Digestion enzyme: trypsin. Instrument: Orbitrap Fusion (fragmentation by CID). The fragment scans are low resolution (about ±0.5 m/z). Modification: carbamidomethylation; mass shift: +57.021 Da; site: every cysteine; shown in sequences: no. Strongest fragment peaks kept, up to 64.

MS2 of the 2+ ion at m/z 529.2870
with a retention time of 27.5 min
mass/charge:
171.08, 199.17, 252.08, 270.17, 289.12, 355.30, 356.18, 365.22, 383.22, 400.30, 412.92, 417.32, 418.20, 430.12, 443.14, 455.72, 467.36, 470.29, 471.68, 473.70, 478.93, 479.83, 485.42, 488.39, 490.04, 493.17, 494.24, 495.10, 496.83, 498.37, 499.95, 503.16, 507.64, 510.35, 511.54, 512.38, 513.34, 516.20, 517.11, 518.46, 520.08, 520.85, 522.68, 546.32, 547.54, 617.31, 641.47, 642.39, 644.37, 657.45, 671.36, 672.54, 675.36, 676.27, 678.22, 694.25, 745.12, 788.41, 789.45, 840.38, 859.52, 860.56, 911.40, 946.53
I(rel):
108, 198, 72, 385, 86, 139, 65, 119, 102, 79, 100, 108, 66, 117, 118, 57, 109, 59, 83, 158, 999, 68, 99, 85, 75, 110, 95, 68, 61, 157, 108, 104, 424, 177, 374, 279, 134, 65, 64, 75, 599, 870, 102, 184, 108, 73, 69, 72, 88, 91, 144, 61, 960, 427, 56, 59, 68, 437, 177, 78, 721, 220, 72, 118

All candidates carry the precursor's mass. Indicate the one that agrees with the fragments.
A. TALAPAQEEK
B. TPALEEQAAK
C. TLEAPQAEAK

Result: B, TPALEEQAAK.

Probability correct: 99%
Annotated peaks: 171.08 is a2 | 199.17 is b2 | 252.08 is b3-18 | 270.17 is b3 | 289.12 is y3 | 355.30 is a4 | 365.22 is b4-18 | 383.22 is b4 | 400.30 is y4-17 | 417.32 is y4 | 478.93 is y9^2 | 520.08 is p-18^2 | 546.32 is y5 | 641.47 is b6 | 675.36 is y6 | 676.27 is y6+i | 788.41 is y7 | 789.45 is y7+i | 840.38 is b8 | 859.52 is y8 | 860.56 is y8+i | 911.40 is b9